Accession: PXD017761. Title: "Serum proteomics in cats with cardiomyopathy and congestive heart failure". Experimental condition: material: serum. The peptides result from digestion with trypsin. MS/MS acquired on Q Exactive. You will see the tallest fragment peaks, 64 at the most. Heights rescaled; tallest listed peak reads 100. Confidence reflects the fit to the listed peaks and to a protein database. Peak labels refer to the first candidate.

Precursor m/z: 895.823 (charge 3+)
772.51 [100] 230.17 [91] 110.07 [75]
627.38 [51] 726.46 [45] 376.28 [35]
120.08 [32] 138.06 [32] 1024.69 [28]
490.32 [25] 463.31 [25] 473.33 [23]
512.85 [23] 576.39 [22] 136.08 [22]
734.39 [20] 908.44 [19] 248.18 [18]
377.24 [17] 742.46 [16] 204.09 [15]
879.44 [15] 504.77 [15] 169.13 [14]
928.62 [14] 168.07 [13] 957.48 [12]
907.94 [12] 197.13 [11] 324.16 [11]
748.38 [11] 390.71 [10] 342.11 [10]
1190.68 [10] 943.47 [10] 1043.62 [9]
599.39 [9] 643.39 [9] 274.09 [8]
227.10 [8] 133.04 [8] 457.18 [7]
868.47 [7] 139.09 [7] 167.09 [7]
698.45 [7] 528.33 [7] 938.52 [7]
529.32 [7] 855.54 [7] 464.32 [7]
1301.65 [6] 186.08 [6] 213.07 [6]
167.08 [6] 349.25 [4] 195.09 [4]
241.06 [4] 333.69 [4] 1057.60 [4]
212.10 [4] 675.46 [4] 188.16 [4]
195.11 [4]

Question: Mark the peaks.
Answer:
376.28  y1+ +K[TMT6plex]
463.31  y2+ +S
576.39  y3+ +L
675.46  y4+ +V
772.51  y5+ +P
928.62  y7+ +GV
1043.62  y8+ +D
377.24  b1+ +[TMT6plex]-F
490.32  b2+ +L
627.38  b3+ +H
726.46  b4+ +V
938.52  b6+ +PD
748.38  b11++
879.44  b13++ +FD
907.94  b14++ +G
957.48  b15++ +V
349.25  a1+
599.39  a3+
698.45  a4+
167.09  internal GH-CO
169.13  internal VP-CO
195.09  internal GH
197.13  internal VP
457.18  internal FDGH
110.07  H immonium
120.08  F immonium
230.17  whole tag
908.44  b14++ isotope

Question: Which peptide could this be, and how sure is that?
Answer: [TMT6plex]-FLHVPDTFDGHFDGVPVLSK[TMT6plex] - 99%

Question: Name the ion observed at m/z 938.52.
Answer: m/z 938.52 is assigned as b6+, that is, the first 6 residues (FLHVPD), charge 1+.